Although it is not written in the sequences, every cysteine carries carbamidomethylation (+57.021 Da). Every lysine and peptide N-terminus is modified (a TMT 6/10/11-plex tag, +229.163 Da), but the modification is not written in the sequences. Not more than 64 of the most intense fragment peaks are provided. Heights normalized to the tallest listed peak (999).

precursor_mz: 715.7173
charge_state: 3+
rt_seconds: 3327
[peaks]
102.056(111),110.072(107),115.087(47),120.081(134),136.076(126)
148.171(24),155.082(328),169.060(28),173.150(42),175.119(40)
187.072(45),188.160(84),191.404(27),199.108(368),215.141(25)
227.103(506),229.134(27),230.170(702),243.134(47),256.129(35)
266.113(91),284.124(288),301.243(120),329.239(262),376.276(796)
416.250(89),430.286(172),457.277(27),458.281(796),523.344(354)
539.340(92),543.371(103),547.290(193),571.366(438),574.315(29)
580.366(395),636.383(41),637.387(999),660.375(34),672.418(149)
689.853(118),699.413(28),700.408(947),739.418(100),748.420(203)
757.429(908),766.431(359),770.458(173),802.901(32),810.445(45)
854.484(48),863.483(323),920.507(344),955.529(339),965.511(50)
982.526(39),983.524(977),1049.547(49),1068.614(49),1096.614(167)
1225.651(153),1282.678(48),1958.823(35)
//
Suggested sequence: VELEGPEIEGPEGGFK, 0.50; else VEIEGPEIEGPEGGFK, 0.50
Identified fragments for the first candidate:
m/z 637.39: y4
m/z 983.52: b7
m/z 700.41: b4
m/z 757.43: b5
m/z 376.28: y1
m/z 458.28: b2
m/z 230.17: intact tag
m/z 227.10: internal PE
m/z 571.37: b3
m/z 580.37: y3
m/z 199.11: internal PE-CO
m/z 766.43: y5
m/z 523.34: y2
m/z 920.51: y7
m/z 955.53: a7
m/z 155.08: internal GP
m/z 863.48: y6
m/z 284.12: internal EGP
m/z 329.24: b1
m/z 748.42: y5-H2O
m/z 430.29: a2
m/z 1096.61: b8
m/z 1225.65: b9
m/z 672.42: a4
m/z 120.08: immonium F
m/z 301.24: a1
m/z 102.06: immonium E
m/z 543.37: a3
m/z 739.42: b5-H2O
m/z 266.11: internal EGP-H2O
m/z 965.51: b7-H2O
m/z 1049.55: y8
m/z 1068.61: a8
m/z 854.48: b6
m/z 1282.68: b10
m/z 243.13: internal EL
m/z 187.07: internal EG
m/z 169.06: internal EG-H2O
m/z 215.14: internal EL-CO

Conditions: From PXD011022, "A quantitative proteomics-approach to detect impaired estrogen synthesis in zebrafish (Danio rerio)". Source species: Danio rerio. Experimental condition: material: testis; time: 21 days exposure. Digestion was done with trypsin. Data were collected on Q Exactive.